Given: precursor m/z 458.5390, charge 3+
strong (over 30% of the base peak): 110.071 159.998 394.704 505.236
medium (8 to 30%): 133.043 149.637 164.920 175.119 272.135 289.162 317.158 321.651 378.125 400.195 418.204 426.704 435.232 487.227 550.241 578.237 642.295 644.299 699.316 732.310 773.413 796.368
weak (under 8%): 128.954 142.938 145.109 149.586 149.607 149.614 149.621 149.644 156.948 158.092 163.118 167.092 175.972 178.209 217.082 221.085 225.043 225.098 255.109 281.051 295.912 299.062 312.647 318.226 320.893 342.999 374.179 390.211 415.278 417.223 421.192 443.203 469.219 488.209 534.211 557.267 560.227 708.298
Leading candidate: [iTRAQ4plex]-GDTC[Carbamidomethyl]PGHSENR [99%]
Mods: an iTRAQ 4-plex tag on the N-terminus and carbamidomethylation on C4
Formula: C50[13C]3H84N19[15N]O21S
Calculated mass: 1372.5912 Da
Measured neutral mass: 1372.595 Da
Fragment annotation:
175.12  y1
289.16  y2
505.24  y4
642.30  y5
321.65  y5^2+
699.32  y6
796.37  y7
317.16  b2
418.20  b3
578.24  b4
732.31  b6
158.09  y1-NH3
272.14  y2-NH3
487.23  y4-H2O
488.21  y4-NH3
312.65  y5-H2O^2+
400.20  b3-H2O
560.23  b4-H2O
390.21  a3
550.24  a4
217.08  internal-DT
225.10  internal-HS
110.07  imm(H)
133.04  imm(C(cam))
145.11  cleaved tag

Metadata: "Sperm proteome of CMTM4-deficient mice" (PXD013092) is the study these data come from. The sample originates from Mus musculus. Digested with trypsin. The instrument used was Q Exactive.